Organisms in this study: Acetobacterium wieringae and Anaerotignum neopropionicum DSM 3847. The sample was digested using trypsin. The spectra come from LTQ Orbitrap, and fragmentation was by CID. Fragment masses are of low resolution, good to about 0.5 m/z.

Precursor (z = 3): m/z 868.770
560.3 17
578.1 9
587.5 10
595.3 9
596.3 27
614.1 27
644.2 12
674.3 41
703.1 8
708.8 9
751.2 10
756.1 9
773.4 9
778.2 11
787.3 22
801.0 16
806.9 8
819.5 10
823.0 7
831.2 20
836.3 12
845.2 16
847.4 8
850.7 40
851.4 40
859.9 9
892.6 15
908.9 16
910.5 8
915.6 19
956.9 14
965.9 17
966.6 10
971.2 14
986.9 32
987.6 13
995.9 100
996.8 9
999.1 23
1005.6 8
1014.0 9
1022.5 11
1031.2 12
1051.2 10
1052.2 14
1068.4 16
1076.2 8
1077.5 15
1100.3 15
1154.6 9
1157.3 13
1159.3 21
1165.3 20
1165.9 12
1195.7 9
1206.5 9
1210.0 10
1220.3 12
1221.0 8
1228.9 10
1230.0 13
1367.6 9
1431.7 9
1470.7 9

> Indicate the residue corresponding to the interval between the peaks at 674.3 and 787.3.
Between the peaks lies a gap of 113.0, matching leucine or isoleucine (L/I), for which the residue mass is 113.1.

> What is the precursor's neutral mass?
2603.288 Da. Working: subtract the proton mass 1.00728 from the m/z, then multiply by 3.

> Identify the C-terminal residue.
Lysine, written K.

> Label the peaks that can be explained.
560.3 → y5
596.3 → b5-H2O
614.1 → b5
674.3 → y6
787.3 → y7
801.0 → b14-H2O++
915.6 → y8
965.9 → b17++
986.9 → y18-H2O++ or y9
995.9 → y18++
1014.0 → b18-H2O++
1077.5 → y19++
1159.3 → y20++

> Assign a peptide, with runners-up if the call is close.
SVTYYPGC[+57.0215]APVYIFAQLNGDLQK (very high)